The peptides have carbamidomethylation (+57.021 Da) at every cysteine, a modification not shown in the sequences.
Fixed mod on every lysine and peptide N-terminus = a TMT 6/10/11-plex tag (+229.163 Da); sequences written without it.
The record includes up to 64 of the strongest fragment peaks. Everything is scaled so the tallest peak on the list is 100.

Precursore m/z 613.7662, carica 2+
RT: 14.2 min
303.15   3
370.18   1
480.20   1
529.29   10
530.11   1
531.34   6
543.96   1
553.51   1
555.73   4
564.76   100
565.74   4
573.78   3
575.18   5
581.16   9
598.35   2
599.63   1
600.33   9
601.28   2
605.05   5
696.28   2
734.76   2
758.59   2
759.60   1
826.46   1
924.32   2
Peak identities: y2 303.15 | y4 529.29 | b3 531.34 | b6 924.32 | y5-H3PO4 598.35 | b4-H3PO4 600.33 | b6-H3PO4 826.46 | precursor-H3PO4(2+) 564.76 | y4 iso1 530.11 | b4-H3PO4 iso1 601.28
Peptide: EGDS(+79.97)PEQR
Confidence: fairly high, 90%
PTMs: phosphorylation on S4
Calculated mass: 1225.5179 Da
Precursor error: -0.0 ppm
Intensity explained: 76%
Bond coverage: 3 of 7
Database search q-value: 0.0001
Organism: Mus musculus
Order not fixed by the main ion series: E1-D3, P5-E6, Q7-R8

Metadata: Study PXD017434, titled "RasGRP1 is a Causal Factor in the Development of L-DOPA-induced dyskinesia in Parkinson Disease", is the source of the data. Sampled organism(s): Mus musculus. The study asks how striatal RasGRP1 contributes to L-DOPA-induced dyskinesia in a 6-hydroxydopamine lesioned mouse model of Parkinson disease. Striatum from wild type and RasGRP1 knockout mice treated with L-DOPA was analysed by TMT-labelled phosphoproteomics, with both genotypes multiplexed in each plex. Experimental condition: material: striatum; treatment: L-DOPA; extract: phosphopeptide enrichment (Fe-NTA). Peptides were generated by digestion with trypsin. Mass spectrometer Orbitrap Fusion, fragmentation CID. Fragment m/z values are accurate only to about 0.5.